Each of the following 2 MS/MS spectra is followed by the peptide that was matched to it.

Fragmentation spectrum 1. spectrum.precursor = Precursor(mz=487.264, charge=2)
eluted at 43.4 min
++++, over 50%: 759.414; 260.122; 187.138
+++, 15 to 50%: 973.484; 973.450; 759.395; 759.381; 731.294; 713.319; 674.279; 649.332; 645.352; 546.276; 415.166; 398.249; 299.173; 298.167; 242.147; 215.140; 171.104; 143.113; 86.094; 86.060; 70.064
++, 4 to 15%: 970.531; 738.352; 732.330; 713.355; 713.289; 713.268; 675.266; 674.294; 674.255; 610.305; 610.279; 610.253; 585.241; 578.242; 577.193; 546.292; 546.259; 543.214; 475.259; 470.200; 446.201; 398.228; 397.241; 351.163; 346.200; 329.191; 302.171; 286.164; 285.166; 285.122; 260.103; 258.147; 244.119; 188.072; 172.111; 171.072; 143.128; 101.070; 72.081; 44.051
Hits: {"TLNVAEAQK": "almost certain, 99%"}
Molecular formula: C41H72N12O15; Backbone bonds with an ion: 5 of 8; Residues whose order the peaks leave open: T1-L2, A7-K9
Annotated peaks: a2 at 187.14, b2 at 215.14, y7 at 759.40, Imm-L/I at 86.09, y6 at 645.35, y5 at 546.29, Imm-V at 72.08, b3 at 329.19, y4 at 475.26, b6-H2O at 610.31, y2-NH3 at 258.15, y3 at 346.20, Imm-Q at 101.07

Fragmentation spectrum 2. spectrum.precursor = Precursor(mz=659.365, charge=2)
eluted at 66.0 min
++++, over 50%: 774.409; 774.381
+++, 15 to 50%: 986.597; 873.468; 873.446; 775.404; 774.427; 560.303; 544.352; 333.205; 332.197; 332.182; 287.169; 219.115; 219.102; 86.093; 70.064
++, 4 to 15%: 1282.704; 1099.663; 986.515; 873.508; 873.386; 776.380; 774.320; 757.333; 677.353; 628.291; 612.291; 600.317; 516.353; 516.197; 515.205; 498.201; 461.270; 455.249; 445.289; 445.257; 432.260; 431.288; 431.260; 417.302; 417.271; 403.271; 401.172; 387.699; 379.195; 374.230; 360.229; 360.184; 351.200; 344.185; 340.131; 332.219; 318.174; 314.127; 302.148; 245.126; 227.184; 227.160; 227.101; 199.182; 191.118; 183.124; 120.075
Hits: {"FALIVPTDSNIK": "almost certain, 99%"}
Molecular formula: C61H100N14O18; Backbone bonds with an ion: 7 of 11; Residues whose order the peaks leave open: F1-A2, T7-D8, N10-K12
Annotated peaks: y7 at 774.41, b3 at 332.20, b2 at 219.12, y8 at 873.47, Imm-P at 70.06, y7 iso1 at 775.40, b5 at 544.35, b3 iso1 at 333.21, y7++ at 387.70, y9 at 986.52, y3 at 374.23, b4 at 445.29, int. PTDSN at 515.21, int. PTDSNI at 628.29, y7-NH3++ at 379.20, y6 at 677.35, y10 at 1099.66, int. PTDS at 401.17, y4 at 461.27, a5 at 516.35, a2 at 191.12

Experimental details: Sample details: organism: Lactobacillus reuteri; strain: ATCC 23272; material: membrane vesicles; time: 60 h growth; medium: MRS broth, anaerobic. Peptides were generated by digestion with trypsin. Spectrometer: TripleTOF 5600.